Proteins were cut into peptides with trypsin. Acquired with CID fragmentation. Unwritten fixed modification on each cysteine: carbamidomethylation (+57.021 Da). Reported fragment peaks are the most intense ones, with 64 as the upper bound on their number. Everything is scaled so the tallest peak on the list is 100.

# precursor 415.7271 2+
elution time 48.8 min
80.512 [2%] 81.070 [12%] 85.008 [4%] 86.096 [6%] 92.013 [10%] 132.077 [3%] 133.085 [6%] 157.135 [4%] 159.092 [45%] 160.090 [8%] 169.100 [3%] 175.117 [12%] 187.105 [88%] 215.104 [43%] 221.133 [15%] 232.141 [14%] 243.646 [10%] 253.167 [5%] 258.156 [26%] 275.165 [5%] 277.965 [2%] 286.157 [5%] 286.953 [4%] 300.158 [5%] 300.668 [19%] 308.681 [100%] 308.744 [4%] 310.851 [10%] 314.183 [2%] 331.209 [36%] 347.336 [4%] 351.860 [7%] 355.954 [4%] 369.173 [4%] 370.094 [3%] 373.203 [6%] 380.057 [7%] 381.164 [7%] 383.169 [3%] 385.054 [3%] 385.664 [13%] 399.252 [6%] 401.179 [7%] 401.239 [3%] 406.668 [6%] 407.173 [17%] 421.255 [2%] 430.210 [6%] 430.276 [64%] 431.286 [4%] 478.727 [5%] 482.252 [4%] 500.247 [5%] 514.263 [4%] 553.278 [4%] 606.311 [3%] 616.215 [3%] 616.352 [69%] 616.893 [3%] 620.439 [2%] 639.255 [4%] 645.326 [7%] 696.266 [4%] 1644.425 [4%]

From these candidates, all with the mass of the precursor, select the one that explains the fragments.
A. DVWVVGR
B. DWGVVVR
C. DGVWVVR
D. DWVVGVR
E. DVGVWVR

Option A, DVWVVGR. b and y ions matched in the spectrum: 9 for A, 1 for B, 1 for C, 5 for D and 4 for E.

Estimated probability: 98%
What each peak is: y1+ +R (175.117), y2+ +G (232.141), y3+ +V (331.209), y4+ +V (430.276), y5+ +W (616.352), y5++ (308.681), b2+ +DV (215.104), b3+ +W (401.179), b4+ +V (500.247), y3-NH3+ (314.183), b3-H2O+ (383.169), a2+ (187.105), int VW (286.157), immonium W (159.092)